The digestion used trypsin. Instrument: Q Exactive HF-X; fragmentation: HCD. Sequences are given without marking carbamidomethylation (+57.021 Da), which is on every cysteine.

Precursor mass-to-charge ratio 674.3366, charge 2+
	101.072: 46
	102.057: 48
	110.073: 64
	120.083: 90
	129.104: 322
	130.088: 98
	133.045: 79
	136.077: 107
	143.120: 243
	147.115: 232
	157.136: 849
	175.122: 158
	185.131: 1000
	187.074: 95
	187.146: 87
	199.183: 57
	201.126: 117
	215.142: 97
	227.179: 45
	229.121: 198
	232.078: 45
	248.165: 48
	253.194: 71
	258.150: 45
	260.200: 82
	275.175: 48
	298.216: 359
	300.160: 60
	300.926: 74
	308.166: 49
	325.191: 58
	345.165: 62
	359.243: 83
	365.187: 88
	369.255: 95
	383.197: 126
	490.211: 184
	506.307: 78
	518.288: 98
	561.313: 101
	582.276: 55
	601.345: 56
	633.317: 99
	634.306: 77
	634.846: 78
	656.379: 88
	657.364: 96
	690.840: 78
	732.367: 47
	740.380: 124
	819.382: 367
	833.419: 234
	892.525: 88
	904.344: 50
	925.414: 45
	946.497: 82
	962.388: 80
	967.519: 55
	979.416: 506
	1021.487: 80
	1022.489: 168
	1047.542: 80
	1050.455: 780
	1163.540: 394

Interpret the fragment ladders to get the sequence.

From precursor m/z 674.3366 and charge 2+, the neutral mass comes to 1346.659 Da.

y series | from C-terminus | start H2O + H+ (19.018):
y1 147.115: +128.097 = K
y2 260.200: +113.085 = L/I
y4 518.288: +258.088 = tentatively E + E
y5 633.317: +115.029 = D
y? 819.382: +186.065 = a gap consistent with W, or A + D, or E + G
y? 979.416: +160.034 = C(+57.02)
y? 1050.455: +71.039 = A
y? 1163.540: +113.085 = L/I
MH+ exceeds the last y ion by 184.13, corresponding to a gap consistent with A + L/I

b series | from N-terminus | start H+ (1.007):
b2 185.131: +184.124 = a gap consistent with A + L/I
b3 298.216: +113.085 = L/I
b4 369.255: +71.039 = A

From these steps alone: (184.124 Da)LAC(186.065 Da)D(258.088 Da)LK. L = Leu or Ile.

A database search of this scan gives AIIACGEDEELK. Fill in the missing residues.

184.124: AI, 184.121 by calculation
186.065: GE, 186.064 by calculation
258.088: EE, 258.085 by calculation
The whole peptide comes to 1346.639 Da, against 1346.659 measured.

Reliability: firm
Peaks accounted for: 102.057 [Imm-E] | 129.104 [y1-H2O] | 130.088 [y1-NH3] | 133.045 [Imm-C(cam)] | 147.115 [y1] | 157.136 [a2] | 185.131 [b2] | 187.074 [int GE] | 199.183 [int II-CO] | 227.179 [int II] | 232.078 [int AC] | 260.200 [y2] | 298.216 [b3] | 345.165 [int IAC] | 369.255 [b4] | 490.211 [y8++] | 518.288 [y4] | 582.276 [y10++] | 633.317 [y5] | 819.382 [y7] | 962.388 [y8-NH3] | 979.416 [y8] | 1050.455 [y9] | 1163.540 [y10]